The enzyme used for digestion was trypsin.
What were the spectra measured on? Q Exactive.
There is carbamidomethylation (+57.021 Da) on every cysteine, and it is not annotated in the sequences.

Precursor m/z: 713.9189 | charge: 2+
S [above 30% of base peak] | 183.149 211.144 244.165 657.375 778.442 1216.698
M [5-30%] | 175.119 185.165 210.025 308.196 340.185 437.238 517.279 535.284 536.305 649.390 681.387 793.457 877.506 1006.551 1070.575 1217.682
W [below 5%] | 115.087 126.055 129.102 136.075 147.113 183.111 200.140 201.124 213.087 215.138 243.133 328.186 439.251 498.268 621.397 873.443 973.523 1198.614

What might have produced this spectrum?
LPPLEVPPPGSVPK
Confidence: very high, 99%

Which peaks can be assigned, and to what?
778.44 -> y8; 657.38 -> y13 2+; 1216.70 -> y12; 183.15 -> a2; 211.14 -> b2; 244.17 -> y2; 536.31 -> int. PPLEV; 649.39 -> b6; 535.28 -> int. PPPGSV; 437.24 -> int. PPLE; 877.51 -> y9; 340.19 -> int. PLE; 681.39 -> y7; 1006.55 -> y10; 308.20 -> b3; 439.25 -> int. PLEV; 215.14 -> int. LE-CO; 621.40 -> a6; 129.10 -> y1-H2O; 243.13 -> int. LE; 147.11 -> y1

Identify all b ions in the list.
b2, b3 and b6.

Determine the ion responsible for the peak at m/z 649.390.
m/z 649.390 corresponds to b6, i.e. the first 6 residues (LPPLEV), charge 1+.